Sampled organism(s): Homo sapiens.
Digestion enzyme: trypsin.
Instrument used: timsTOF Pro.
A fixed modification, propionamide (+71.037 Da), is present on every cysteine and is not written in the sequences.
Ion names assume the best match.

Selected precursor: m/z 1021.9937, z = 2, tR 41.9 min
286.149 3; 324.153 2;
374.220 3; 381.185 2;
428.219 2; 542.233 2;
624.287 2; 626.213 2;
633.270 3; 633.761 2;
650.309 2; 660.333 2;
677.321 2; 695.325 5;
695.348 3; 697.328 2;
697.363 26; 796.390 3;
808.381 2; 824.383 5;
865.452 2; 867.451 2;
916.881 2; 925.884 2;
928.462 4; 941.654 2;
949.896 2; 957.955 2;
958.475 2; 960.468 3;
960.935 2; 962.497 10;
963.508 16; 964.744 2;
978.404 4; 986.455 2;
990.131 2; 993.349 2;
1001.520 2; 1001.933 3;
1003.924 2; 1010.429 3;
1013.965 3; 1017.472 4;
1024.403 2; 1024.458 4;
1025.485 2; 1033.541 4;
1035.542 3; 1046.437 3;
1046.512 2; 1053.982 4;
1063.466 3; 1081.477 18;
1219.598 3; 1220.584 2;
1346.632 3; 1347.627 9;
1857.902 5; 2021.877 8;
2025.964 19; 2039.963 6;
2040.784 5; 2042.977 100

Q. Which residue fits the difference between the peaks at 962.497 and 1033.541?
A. A residue mass of 71.037, that of alanine (A), matches the observed gap of 71.044.

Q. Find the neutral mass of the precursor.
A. It comes to 2041.973 Da, via (m/z − 1.00728) × 2.

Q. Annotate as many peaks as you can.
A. y3 +AQR = 374.220; y6 +PPE = 697.363; y8 +PA = 865.452; y9 +P = 962.497; y10 +A = 1033.541; y12 +GE = 1219.598; y18 = 1857.902; y19^2 +G = 957.955; y20^2 +G = 986.455; b8 = 695.325; b9 +E = 824.383; b11 +GE = 1010.429; b12 +A = 1081.477; b15 +PPA = 1346.632; y2-NH3 = 286.149; b8-H2O = 677.321; b12-H2O = 1063.466; precursor = 2042.977; PPE internal = 324.153

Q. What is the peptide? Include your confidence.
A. AGGPPESVEGEAPPAPPEAQR 0.99

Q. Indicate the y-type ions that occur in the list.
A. y3, y6, y8, y9, y10, y12, y18, y19 and y20.